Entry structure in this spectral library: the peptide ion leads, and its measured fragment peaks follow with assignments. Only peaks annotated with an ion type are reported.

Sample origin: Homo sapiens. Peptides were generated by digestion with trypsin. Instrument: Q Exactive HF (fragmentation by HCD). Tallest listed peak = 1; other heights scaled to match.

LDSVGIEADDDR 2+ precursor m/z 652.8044
pk 143.118 0.05 = internal GI-CO,
pk 158.092 0.04 = y1-NH3,
pk 159.113 0.28 = internal SV-CO,
pk 169.096 0.02 = internal SV-H2O,
pk 171.113 0.07 = internal GI,
pk 175.119 0.29 = y1,
pk 187.107 0.15 = internal SV,
pk 201.123 0.16 = a2,
pk 203.066 0.04 = internal DS,
pk 226.118 0.02 = internal SVG-H2O,
pk 229.118 0.39 = b2,
pk 244.129 0.08 = internal SVG,
pk 273.119 0.04 = y2-NH3,
pk 284.123 0.05 = internal DSV-H2O,
pk 290.146 0.37 = y2,
pk 298.139 0.36 = b3-H2O,
pk 302.134 0.02 = internal DSV,
pk 316.113 0.03 = internal EAD,
pk 316.150 0.27 = b3,
pk 359.156 0.06 = internal DSVG,
pk 397.207 0.05 = b4-H2O,
pk 405.174 0.15 = y3,
pk 454.228 0.05 = b5-H2O,
pk 520.198 0.06 = y4,
pk 591.235 0.25 = y5,
pk 702.265 0.08 = y6-H2O,
pk 720.277 0.45 = y6,
pk 833.362 0.19 = y7,
pk 890.384 1.00 = y8,
pk 989.448 0.12 = y9,
pk 1076.486 0.15 = y10,
pk 1191.505 0.07 = y11
Probability: 99%

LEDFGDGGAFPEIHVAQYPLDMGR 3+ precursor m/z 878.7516
pk 120.081 0.40 = imm F,
pk 136.076 0.13 = imm Y,
pk 171.113 0.05 = internal VA,
pk 173.056 0.05 = internal GD,
pk 175.119 0.14 = y1,
pk 186.087 0.07 = internal GGA,
pk 215.139 0.95 = a2,
pk 227.066 0.06 = internal ED-H2O,
pk 227.103 0.17 = internal PE,
pk 230.077 0.06 = internal GDG,
pk 232.140 0.08 = y2,
pk 235.107 0.34 = internal DF-CO,
pk 237.135 0.10 = internal HV,
pk 243.134 0.75 = b2,
pk 245.076 0.15 = internal ED,
pk 251.150 0.26 = internal IH,
pk 263.103 0.17 = internal DF,
pk 301.114 0.10 = internal DGGA,
pk 320.124 0.20 = internal DFG,
pk 340.188 0.07 = internal PEI,
pk 350.218 0.05 = internal IHV,
pk 358.161 1.00 = b3,
pk 363.180 0.72 = y3,
pk 435.152 0.11 = internal DFGD,
pk 576.314 0.15 = internal PEIHV,
pk 643.814 0.16 = y11²⁺,
pk 647.350 0.07 = internal PEIHVA,
pk 688.344 0.57 = y6,
pk 700.361 0.12 = y12²⁺,
pk 813.409 0.62 = y14²⁺,
pk 851.409 0.33 = y7,
pk 886.945 0.21 = y15²⁺,
pk 922.465 0.09 = y16²⁺,
pk 950.971 0.08 = y17²⁺,
pk 951.476 0.12 = y17²⁺ iso1,
pk 962.445 0.07 = y8-NH3,
pk 979.476 0.58 = y8,
pk 1036.998 0.09 = y19²⁺,
pk 1037.500 0.14 = y19²⁺ iso1,
pk 1050.503 0.83 = y9,
pk 1065.506 0.23 = y20²⁺,
pk 1066.010 0.34 = y20²⁺ iso1,
pk 1131.558 0.05 = y10-H2O,
pk 1139.038 0.08 = y21²⁺,
pk 1149.574 0.38 = y10,
pk 1196.564 0.13 = y22²⁺,
pk 1286.629 0.44 = y11,
pk 1399.716 0.10 = y12,
pk 1625.813 0.27 = y14
Probability: 99%